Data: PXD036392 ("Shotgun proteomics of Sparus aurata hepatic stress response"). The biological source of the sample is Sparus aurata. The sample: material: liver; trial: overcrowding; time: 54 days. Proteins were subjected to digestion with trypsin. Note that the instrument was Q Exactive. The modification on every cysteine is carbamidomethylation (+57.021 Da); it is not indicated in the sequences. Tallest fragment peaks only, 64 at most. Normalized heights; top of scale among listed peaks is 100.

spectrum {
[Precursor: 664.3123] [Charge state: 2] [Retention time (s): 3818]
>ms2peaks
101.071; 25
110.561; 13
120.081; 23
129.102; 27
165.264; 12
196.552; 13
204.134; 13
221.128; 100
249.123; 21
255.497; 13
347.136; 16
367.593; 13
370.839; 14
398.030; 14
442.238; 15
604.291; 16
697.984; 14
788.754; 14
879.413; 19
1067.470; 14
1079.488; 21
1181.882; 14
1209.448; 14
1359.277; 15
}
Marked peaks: y5 at 604.291; y7 at 879.413; y9 at 1079.488; b2 at 249.123; y1-H2O at 129.102; a2 at 221.128; immonium Q at 101.071; immonium F at 120.081
Likeliest peptide: TFAEFQQDVDK (90%)
PTMs: none; Calculated mass: 1326.6092 Da; Intensity explained: 53%; Cleavages seen: 3 of 10; Protein's organism: Sparus aurata; Precursor neutral mass: 1326.610 Da; Stretches of unproven order: T1-F2, A3-E4, F5-Q6, Q7-K11